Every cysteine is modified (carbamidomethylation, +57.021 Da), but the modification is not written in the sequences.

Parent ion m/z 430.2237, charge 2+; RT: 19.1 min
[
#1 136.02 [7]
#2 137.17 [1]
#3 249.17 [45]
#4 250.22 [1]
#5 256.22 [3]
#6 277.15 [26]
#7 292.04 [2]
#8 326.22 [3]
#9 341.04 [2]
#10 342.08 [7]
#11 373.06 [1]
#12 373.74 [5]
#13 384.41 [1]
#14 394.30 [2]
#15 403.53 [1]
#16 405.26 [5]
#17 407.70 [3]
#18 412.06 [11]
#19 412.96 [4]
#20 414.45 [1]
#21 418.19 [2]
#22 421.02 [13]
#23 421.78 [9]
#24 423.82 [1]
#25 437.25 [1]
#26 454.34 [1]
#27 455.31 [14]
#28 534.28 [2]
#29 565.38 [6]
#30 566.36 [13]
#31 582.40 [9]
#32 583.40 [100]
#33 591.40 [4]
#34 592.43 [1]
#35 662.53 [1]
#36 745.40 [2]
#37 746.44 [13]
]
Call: LYQENGK(+8)
Certainty: 0.99
Other contenders: -
Share of listed intensity explained: 78%
Bond coverage: 4 of 6
Neutral mass: 858.433 Da
Residues whose order the peaks leave open: N5-K7
Explained peaks:
  136.02 imm(Y)
  249.17 a2
  277.15 b2
  292.04 y5^2
  326.22 y3
  373.74 y6^2
  405.26 b3
  421.02 parent-H2O^2
  455.31 y4
  534.28 b4
  565.38 y5-H2O
  566.36 y5-NH3
  583.40 y5
  746.44 y6

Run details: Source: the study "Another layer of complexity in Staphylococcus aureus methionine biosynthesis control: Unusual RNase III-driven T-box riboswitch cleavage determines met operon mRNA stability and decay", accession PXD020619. The sample comes from Staphylococcus aureus subsp. aureus str. Newman. Protein cleavage by trypsin. Precursors were fragmented using CID. Fragment masses are of low resolution, good to about 0.5 m/z.